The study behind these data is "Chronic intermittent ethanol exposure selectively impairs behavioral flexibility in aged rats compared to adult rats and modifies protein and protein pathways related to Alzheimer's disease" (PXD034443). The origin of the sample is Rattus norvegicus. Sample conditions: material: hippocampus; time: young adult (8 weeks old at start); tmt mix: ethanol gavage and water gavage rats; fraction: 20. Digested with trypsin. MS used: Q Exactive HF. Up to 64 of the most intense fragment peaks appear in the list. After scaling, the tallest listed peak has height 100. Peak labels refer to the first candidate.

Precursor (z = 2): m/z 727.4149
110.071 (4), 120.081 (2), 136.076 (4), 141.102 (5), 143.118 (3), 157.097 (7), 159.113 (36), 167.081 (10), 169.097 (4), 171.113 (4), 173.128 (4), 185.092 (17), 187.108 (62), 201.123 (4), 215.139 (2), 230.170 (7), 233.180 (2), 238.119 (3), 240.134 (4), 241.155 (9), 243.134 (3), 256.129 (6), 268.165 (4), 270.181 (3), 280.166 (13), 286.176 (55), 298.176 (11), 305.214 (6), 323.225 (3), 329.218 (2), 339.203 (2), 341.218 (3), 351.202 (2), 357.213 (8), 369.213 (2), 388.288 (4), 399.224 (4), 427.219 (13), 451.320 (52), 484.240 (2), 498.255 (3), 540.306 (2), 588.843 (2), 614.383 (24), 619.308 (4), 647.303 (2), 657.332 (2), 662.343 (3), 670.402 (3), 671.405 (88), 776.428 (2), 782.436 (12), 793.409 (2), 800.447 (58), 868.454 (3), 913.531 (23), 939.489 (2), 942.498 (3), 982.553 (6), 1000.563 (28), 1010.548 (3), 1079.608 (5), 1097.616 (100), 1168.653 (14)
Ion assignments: y1 (451.320), y2 (614.383), y3 (671.405), y4 (800.447), y5 (913.531), y6 (1000.563), y7 (1097.616), y8 (1168.653), b2 (187.108), b3 (286.176), b4 (357.213), y4-H2O (782.436), y6-H2O (982.553), y7-H2O (1079.608), y7-H2O++ (540.306), b2-H2O (169.097), b3-H2O (268.165), b4-H2O (339.203), a2 (159.113), a4 (329.218), VA-CO internal (143.118), PS-CO internal (157.097), PS-H2O internal (167.081), VA internal (171.113), SL-CO internal (173.128), PS internal (185.092), SL internal (201.123), LE-CO internal (215.139), APS-H2O internal (238.119), LE internal (243.134), APS internal (256.129), VVA internal (270.181), PSL-H2O internal (280.166), PSL internal (298.176), APSL internal (369.213), PSLE internal (427.219), PSLEG internal (484.240), PSLEGY internal (647.303), imm Y (136.076), intact tag (305.214)
First choice: SVVAPSLEGYK[TMTpro]
ID confidence: 99%
Also possible: n/a
Mods: a TMTpro tag on K11 | Molecular formula: C60[13C]7H109N13[15N]2O20 | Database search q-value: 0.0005 | Source protein: Pro-MCH (Pmch, P14200) | Protein positions: 57-67 | Protein's organism: Rattus norvegicus | Observed mass: 1452.815 Da | Stretches of unproven order: S1-V2